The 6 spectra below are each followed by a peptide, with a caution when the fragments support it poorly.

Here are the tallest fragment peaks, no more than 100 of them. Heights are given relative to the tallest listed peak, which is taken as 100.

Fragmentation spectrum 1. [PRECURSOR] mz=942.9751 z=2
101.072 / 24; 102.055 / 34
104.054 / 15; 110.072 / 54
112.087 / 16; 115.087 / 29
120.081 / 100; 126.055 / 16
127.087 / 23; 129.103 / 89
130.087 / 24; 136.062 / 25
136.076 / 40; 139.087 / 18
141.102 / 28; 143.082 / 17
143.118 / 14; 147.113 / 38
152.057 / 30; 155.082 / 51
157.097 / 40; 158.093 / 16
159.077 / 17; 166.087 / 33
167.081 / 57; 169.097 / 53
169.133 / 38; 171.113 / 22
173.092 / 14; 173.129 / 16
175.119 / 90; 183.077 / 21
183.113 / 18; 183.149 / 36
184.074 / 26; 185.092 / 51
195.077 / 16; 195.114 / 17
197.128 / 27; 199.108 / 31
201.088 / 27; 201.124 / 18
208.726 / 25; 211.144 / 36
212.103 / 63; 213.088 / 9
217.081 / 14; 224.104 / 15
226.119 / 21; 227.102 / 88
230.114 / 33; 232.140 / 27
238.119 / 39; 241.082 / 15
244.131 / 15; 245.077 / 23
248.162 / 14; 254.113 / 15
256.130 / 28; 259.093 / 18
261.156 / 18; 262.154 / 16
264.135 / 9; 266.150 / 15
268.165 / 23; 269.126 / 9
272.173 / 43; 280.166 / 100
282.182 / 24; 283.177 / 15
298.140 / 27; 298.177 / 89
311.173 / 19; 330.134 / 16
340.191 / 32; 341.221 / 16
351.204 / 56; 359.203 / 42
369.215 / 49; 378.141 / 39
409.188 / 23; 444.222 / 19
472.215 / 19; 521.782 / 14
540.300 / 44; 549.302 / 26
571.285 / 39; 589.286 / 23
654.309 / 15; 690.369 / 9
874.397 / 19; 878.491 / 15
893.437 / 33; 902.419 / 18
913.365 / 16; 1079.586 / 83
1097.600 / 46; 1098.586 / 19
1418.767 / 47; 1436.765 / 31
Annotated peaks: 175.119 [y1], 262.154 [y2], 359.203 [y3], 589.286 [y11 2+], 185.092 [b2], 298.177 [b3], 369.215 [b4], 158.093 [y1-NH3], 1079.586 [y11-H3PO4], 540.300 [y11-H3PO4 2+], 1418.767 [y14-H3PO4], 167.081 [b2-H2O], 280.166 [b3-H2O], 351.204 [b4-H2O], 157.097 [a2], 341.221 [a4], 282.182 [int. PLA], 298.140 [int. APE], 102.055 [imm(E)], 112.087 [imm(R-NH3)]
Proposed peptide: SPLAPELPPSSVIAS(ph)PSR
Confidence in the match: fairly high, 85%
Modifications: phosphorylation on S15 | Chemical formula: C80H134N21O29P | Calculated mass: 1883.9394 Da | Precursor error: -2.0 ppm | Matched intensity: 30% | Residues the ladder does not order: S1-P2, P5-L7, P8-S15

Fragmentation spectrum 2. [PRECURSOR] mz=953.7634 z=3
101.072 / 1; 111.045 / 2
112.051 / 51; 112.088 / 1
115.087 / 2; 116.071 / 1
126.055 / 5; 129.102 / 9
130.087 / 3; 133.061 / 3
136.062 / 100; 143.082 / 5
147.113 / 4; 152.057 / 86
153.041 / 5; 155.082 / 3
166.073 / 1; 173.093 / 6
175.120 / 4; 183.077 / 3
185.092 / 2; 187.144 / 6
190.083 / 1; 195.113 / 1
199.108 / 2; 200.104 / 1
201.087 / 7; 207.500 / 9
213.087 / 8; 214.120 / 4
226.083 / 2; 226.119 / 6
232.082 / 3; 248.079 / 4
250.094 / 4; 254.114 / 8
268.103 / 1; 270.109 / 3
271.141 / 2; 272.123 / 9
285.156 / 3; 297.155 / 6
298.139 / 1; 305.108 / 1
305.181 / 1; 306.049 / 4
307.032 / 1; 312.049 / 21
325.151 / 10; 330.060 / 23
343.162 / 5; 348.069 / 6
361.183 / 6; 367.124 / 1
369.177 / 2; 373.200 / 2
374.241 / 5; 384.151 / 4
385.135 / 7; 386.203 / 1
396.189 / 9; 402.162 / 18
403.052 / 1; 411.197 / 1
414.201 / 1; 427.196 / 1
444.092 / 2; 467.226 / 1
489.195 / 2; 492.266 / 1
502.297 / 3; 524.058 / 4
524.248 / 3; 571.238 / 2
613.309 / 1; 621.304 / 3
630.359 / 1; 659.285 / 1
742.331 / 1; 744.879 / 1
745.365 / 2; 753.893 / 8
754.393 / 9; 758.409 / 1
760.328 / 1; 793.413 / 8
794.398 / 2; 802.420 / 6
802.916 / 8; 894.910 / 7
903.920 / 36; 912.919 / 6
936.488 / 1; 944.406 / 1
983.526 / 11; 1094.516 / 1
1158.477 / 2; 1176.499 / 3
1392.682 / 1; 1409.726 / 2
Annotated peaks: 147.113 [y1], 374.241 [y4], 502.297 [y5], 630.359 [y6], 758.409 [y7], 983.526 [y9], 492.266 [y9 2+], 613.309 [y11 2+], 659.285 [b6], 760.328 [b7], 1176.499 [b11], 129.102 [y1-H2O], 130.087 [y1-NH3], 744.879 [y14-H3PO4 2+], 793.413 [y15-H3PO4 2+], 185.092 [b2-CH4SO], 524.248 [b5-CH4SO], 742.331 [b7-H2O], 1158.477 [b11-H2O], 101.072 [imm(Q)]
Proposed peptide: TM(ox)THTATSNTNPPPS(ph)NQPQQQQGGIK
Confidence in the match: very low, 35%
Could also be: TM(ox)THTATSNT(ph)NPPPSNQPQQQQGGIK [very low, 35%]; TM(ox)THTATS(ph)NTNPPPSNQPQQQQGGIK [very low, 15%]
The fragments leave the site open.

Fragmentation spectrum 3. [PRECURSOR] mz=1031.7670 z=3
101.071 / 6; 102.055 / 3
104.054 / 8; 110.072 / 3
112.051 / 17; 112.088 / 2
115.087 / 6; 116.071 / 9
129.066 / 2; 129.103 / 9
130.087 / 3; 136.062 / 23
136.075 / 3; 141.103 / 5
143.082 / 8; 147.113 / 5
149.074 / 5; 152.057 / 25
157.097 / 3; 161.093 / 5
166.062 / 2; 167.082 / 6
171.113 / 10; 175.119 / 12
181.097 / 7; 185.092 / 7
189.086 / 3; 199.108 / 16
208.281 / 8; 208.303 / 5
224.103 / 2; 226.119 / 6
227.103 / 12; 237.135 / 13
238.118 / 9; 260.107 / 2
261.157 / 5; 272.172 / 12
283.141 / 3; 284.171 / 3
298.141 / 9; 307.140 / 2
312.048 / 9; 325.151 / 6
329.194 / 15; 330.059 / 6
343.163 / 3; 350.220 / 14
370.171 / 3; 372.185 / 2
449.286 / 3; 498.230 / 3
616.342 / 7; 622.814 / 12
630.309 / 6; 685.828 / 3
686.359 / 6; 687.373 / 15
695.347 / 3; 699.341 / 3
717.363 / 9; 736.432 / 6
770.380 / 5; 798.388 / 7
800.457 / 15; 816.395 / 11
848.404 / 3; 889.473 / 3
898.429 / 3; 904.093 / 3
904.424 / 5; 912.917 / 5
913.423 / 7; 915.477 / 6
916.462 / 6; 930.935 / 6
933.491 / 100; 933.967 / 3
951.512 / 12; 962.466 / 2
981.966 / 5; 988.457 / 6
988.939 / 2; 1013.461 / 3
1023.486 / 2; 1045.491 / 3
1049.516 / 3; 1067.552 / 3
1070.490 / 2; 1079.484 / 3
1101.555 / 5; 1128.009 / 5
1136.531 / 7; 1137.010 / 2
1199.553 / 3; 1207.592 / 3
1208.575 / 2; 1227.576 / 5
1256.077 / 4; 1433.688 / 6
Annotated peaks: 175.119 [y1], 272.172 [y2], 622.814 [y10 2+], 816.395 [y15 2+], 930.935 [y17 2+], 988.457 [y18 2+], 1227.576 [y10-NH3], 685.828 [y12-H2O 2+], 1079.484 [y20-H3PO4 2+], 1136.531 [y21-H3PO4 2+], 101.071 [imm(Q)], 102.055 [imm(E)], 112.088 [imm(R-NH3)], 136.075 [imm(Y)]
Proposed peptide: ST(ph)PTGSLNS(ph)LDNDGSVGSPEQQNYGRPR
Confidence in the match: very low, 25%
Could also be: STPT(ph)GSLNS(ph)LDNDGSVGSPEQQNYGRPR [very low, 20%]; STPTGS(ph)LNS(ph)LDNDGSVGSPEQQNYGRPR [very low, 15%]; S(ph)TPTGSLNS(ph)LDNDGSVGSPEQQNYGRPR [very low, 15%]
The fragments leave the site open.

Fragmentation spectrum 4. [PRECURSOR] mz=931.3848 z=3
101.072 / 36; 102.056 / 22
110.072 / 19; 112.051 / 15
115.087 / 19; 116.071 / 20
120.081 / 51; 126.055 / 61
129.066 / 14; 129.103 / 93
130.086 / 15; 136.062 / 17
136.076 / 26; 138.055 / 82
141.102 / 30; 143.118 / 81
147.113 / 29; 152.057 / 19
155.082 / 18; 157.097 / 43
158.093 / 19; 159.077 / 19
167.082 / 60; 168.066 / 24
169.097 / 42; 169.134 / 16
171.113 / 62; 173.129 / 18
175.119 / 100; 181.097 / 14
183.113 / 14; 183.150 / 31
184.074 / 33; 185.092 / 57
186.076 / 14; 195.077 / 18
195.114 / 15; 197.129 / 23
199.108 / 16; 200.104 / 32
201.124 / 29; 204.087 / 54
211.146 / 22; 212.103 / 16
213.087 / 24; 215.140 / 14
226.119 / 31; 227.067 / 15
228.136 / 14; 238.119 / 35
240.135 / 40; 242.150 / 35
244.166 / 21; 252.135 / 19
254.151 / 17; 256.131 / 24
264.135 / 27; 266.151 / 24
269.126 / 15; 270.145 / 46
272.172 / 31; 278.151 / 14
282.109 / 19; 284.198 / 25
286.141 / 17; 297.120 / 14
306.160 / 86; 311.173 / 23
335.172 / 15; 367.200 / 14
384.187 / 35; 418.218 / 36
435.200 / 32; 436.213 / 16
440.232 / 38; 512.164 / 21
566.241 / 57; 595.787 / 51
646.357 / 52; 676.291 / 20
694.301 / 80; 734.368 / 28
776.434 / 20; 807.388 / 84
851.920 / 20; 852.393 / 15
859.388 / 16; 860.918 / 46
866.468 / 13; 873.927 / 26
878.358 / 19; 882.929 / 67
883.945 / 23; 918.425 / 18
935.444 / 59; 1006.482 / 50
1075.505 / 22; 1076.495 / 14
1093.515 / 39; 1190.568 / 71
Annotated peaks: 175.119 [y1], 306.160 [y2], 435.200 [y3], 566.241 [y4], 694.301 [y5], 807.388 [y6], 935.444 [y7], 1006.482 [y8], 1093.515 [y9], 1190.568 [y10], 595.787 [y10 2+], 171.113 [b2], 284.198 [b3], 1076.495 [b11], 158.093 [y1-NH3], 676.291 [y5-H2O], 918.425 [y7-NH3], 1075.505 [y9-H2O], 776.434 [b9-H3PO4], 143.118 [a2], 238.119 [int. PSA-H2O], 252.135 [int. PAT-H2O], 256.131 [int. PSA], 266.151 [int. PPA], 270.145 [int. PAT], 367.200 [int. PPAT], 384.187 [int. PSAQ], 101.072 [imm(Q)], 102.056 [imm(E)]
Proposed peptide: GILSAS(ph)PPATTS(ph)DEDPSAQLQMEMR
Confidence in the match: very low, 35%
Could also be: GILSAS(ph)PPAT(ph)TSDEDPSAQLQMEMR [very low, 20%]; GILSAS(ph)PPATT(ph)SDEDPSAQLQMEMR [very low, 20%]; GILS(ph)AS(ph)PPATTSDEDPSAQLQMEMR [very low, 5%]
The fragments leave the site open.

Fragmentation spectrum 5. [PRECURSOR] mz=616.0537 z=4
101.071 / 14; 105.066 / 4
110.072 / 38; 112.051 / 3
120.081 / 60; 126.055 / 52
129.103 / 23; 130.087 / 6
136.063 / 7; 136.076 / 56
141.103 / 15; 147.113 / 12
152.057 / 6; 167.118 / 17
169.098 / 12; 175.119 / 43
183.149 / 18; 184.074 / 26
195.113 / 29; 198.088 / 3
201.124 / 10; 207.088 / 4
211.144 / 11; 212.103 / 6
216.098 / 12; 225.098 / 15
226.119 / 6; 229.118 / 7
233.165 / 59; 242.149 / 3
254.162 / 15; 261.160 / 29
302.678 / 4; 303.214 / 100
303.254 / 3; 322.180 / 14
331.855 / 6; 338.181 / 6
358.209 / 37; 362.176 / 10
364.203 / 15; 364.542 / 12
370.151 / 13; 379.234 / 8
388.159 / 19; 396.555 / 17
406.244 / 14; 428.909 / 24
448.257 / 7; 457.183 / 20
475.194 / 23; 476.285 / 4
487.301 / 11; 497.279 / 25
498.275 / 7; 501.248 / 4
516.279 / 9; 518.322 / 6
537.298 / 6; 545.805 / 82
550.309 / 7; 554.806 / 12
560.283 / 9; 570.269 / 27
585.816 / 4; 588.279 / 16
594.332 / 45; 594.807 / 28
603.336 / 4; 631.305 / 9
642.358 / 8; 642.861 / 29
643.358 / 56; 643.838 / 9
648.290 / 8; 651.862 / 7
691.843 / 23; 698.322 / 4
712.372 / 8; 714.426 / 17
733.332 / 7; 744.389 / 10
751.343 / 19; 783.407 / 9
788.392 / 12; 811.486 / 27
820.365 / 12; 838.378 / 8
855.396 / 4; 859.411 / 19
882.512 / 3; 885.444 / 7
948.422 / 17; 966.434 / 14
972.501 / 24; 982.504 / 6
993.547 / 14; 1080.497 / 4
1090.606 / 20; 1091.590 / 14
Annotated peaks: 175.119 [y1], 303.214 [y2], 643.358 [y5], 322.180 [y5 2+], 691.843 [y12 2+], 388.159 [b3], 475.194 [b4], 588.279 [b5], 751.343 [b6], 838.378 [b7], 966.434 [b8], 712.372 [y6-H3PO4], 783.407 [y7-H3PO4], 993.547 [y9-H3PO4], 497.279 [y9-H3PO4 2+], 1090.606 [y10-H3PO4], 545.805 [y10-H3PO4 2+], 594.332 [y11-H3PO4 2+], 642.861 [y12-H3PO4 2+], 370.151 [b3-H2O], 457.183 [b4-H2O], 570.269 [b5-H2O], 733.332 [b6-H2O], 820.365 [b7-H2O], 948.422 [b8-H2O], 560.283 [a5], 167.118 [int. PP-CO], 183.149 [int. IP-CO], 195.113 [int. PP], 198.088 [int. SQ-H2O], 201.124 [int. SI], 207.088 [int. HS-H2O], 211.144 [int. IP], 216.098 [int. SQ], 225.098 [int. HS], 226.119 [int. PQ], 242.149 [int. QI], 338.181 [int. HSI], 379.234 [int. PPLA], 476.285 [int. PPPLA], 501.248 [int. YHSI], 101.071 [imm(Q)], 110.072 [imm(H)], 136.076 [imm(Y)]
Proposed peptide: SYHSIYSQIPPPPLAS(ph)PQDKR
Confidence in the match: high, 99%
Modifications: phosphorylation on S16 | Chemical formula: C108H166N29O35P | Calculated mass: 2460.1839 Da | Precursor error: +0.7 ppm | Matched intensity: 55% | Residues the ladder does not order: S1-H3, P10-S16, P17-D19

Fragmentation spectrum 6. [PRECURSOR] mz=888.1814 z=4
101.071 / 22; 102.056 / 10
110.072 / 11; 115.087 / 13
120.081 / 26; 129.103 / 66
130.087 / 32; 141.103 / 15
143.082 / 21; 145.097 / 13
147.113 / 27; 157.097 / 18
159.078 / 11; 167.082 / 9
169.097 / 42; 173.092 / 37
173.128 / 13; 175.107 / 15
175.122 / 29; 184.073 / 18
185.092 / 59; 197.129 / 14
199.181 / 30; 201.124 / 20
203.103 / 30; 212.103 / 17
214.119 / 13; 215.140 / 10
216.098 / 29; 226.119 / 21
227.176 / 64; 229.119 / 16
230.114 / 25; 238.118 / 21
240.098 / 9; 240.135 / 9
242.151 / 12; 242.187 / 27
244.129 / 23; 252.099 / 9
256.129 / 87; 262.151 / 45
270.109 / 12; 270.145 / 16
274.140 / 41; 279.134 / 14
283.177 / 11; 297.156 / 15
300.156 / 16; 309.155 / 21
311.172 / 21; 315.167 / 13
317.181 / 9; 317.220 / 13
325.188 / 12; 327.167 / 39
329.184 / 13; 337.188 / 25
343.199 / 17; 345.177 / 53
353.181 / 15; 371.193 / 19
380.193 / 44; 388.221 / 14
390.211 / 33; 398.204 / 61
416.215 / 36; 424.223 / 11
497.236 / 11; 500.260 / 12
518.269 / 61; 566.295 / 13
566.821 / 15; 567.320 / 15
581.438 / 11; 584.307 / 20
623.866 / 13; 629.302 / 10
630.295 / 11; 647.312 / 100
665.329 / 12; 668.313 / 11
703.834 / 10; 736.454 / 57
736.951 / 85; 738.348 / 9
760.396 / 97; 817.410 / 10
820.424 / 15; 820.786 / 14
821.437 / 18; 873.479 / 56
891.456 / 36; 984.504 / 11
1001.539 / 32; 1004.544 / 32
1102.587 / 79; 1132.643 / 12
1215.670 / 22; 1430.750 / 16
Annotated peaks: 175.122 [y1], 262.151 [y2], 390.211 [y3], 518.269 [y4], 647.312 [y5], 760.396 [y6], 873.479 [y7], 1001.539 [y8], 1102.587 [y9], 1215.670 [y10], 1430.750 [y12], 203.103 [b2], 274.140 [b3], 345.177 [b4], 416.215 [b5], 584.307 [b7], 500.260 [y4-H2O], 629.302 [y5-H2O], 984.504 [y8-NH3], 185.092 [b2-H2O], 256.129 [b3-H2O], 327.167 [b4-H2O], 398.204 [b5-H2O], 566.295 [b7-H2O], 175.107 [a2], 317.181 [a4], 388.221 [a5], 115.087 [int. AA-CO], 141.103 [int. AP-CO], 143.082 [int. AA], 145.097 [int. TA-CO], 159.078 [int. AS], 169.097 [int. AP], 173.092 [int. TA], 173.128 [int. SL-CO], 197.129 [int. IT-H2O], 199.181 [int. LL-CO], 201.124 [int. SL], 212.103 [int. TQ-H2O], 214.119 [int. NV], 215.140 [int. IT], 216.098 [int. SQ], 226.119 [int. TAA-H2O], 227.176 [int. LL], 229.119 [int. VE], 230.114 [int. TQ], 240.135 [int. AAP], 242.151 [int. QI], 244.129 [int. TAA], 300.156 [int. VEA], 311.172 [int. AAAP], 315.167 [int. TAAA], 325.188 [int. QIT-H2O], 329.184 [int. LSQ], 337.188 [int. APAP], 343.199 [int. QIT], 353.181 [int. LEQ-H2O], 371.193 [int. LEQ], 424.223 [int. PAPAS], 101.071 [imm(Q)], 102.056 [imm(E)]
Proposed peptide: TTAAAPAPASTAS(ph)PSSGNVEASLSQITQLLEQQSR
Confidence in the match: low, 50%
Could also be: TTAAAPAPAS(ph)TASPSSGNVEASLSQITQLLEQQSR [very low, 15%]; TTAAAPAPAST(ph)ASPSSGNVEASLSQITQLLEQQSR [very low, 10%]; TTAAAPAPASTASPS(ph)SGNVEASLSQITQLLEQQSR [very low, 5%]
The fragments leave the site open.

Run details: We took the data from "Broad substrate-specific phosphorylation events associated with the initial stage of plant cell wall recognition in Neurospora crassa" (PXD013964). Taxonomy: Neurospora crassa. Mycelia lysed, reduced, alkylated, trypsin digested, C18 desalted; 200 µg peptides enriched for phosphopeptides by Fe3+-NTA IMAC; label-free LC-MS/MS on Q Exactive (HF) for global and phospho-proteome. The sample: strain: FGSC 2489; genotype: wild type; medium: Vogel's salts, pre-grown on 2% sucrose; treatment: D-galacturonic acid + L-rhamnose; dose: 1 mM each; time: 2 minute; extract: IMAC phosphopeptide enrichment. The proteins had been digested by trypsin.